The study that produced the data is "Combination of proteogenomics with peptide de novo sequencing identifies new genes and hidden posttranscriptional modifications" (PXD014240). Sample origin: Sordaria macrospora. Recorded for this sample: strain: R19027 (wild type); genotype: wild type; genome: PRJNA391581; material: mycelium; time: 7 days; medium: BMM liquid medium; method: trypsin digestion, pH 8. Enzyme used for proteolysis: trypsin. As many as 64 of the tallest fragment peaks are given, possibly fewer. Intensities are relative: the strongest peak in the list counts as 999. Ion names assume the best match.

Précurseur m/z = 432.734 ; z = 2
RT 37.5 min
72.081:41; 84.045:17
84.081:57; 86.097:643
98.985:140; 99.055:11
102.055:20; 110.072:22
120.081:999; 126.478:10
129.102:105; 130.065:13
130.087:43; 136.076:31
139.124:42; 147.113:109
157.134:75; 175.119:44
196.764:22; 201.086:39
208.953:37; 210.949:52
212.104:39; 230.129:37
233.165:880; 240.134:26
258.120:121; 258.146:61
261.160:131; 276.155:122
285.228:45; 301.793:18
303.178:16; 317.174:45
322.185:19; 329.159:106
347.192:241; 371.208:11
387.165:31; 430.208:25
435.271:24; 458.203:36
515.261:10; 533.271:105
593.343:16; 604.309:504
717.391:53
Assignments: 84.045 -> imm(E-H2O) | 84.081 -> imm(K-NH3) | 86.097 -> imm(L/I) | 102.055 -> imm(E) | 120.081 -> imm(F) | 129.102 -> y1-H2O | 130.087 -> y1-NH3 | 147.113 -> y1 | 201.086 -> int AE | 233.165 -> a2 | 258.146 -> y2-H2O | 261.160 -> b2 | 276.155 -> y2 | 329.159 -> int AWA | 347.192 -> y3 | 371.208 -> int IAW | 387.165 -> int WAE | 458.203 -> int AWAE | 515.261 -> y4-H2O | 533.271 -> y4 | 604.309 -> y5 | 717.391 -> y6
Call: FIAWAEK
P(correct): 99%
Mods: none | Formula: C43H61N9O10 | Explained intensity: 82% | Bonds covered: 6 of 6 | Taxon: Sordaria macrospora | Neutral mass: 863.453 Da | Order not fixed by the main ion series: none